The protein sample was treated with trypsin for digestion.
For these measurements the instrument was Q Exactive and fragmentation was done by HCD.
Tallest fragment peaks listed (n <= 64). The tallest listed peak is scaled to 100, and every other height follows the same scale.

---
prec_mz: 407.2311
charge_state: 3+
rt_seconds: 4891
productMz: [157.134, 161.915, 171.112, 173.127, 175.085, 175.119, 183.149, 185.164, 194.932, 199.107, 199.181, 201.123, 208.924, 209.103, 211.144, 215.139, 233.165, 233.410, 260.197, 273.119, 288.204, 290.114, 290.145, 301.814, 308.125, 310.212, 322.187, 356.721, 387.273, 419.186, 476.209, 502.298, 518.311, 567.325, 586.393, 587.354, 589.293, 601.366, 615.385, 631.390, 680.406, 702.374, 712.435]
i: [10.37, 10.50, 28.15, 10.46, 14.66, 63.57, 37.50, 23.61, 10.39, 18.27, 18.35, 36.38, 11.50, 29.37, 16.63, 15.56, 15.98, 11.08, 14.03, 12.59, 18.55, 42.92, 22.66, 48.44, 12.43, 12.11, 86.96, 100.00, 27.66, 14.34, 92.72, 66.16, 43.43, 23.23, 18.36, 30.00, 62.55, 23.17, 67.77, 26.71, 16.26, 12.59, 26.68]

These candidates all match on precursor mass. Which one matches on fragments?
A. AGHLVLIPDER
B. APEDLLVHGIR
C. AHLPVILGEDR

Answer: C
b and y ions matched: 2 for A, 2 for B and 10 for C.

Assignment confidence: high
Assignments:
476.209 y4
322.187 b3
175.119 y1
589.293 y5
518.311 b5
209.103 b2
631.390 b6
290.145 y2
419.186 y3
273.119 y2-NH3
702.374 y6
310.212 int LPV